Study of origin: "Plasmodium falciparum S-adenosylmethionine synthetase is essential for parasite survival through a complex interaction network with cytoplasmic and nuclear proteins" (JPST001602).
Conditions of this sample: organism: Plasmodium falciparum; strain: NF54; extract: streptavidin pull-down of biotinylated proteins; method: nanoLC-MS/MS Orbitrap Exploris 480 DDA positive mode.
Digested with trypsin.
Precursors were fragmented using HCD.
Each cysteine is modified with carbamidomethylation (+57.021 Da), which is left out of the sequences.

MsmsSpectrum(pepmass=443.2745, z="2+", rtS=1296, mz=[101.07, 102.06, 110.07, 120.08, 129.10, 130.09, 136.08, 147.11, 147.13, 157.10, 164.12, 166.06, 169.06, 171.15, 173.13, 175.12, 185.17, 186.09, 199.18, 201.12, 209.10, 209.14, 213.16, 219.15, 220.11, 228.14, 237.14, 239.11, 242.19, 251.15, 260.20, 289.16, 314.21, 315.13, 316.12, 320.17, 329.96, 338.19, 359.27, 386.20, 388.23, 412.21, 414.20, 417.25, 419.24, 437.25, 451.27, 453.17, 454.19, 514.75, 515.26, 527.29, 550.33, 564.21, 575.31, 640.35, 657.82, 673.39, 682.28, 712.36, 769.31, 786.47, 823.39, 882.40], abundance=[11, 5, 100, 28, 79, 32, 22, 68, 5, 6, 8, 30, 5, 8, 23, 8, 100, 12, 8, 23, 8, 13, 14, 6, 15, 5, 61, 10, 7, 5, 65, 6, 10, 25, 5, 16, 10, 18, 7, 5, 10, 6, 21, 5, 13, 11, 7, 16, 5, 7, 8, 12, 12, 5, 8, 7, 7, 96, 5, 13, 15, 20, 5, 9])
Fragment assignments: y1 (147.11); y2 (260.20); y3 (359.27); y6 (673.39); y7 (786.47); b2 (213.16); b5 (527.29); y1-H2O (129.10); y1-NH3 (130.09); a2 (185.17); a3 (242.19); int GQE (315.13); int GQEV (414.20); immonium Q (101.07); immonium E (102.06)
Shortlist: {"VIGQEVIK": "confident, 99%"}
Mods: none; Theoretical neutral mass: 884.5331 Da; Precursor mass error: +1.5 ppm; Bond coverage: 5 of 7; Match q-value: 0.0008; Residues the ladder does not order: G3-E5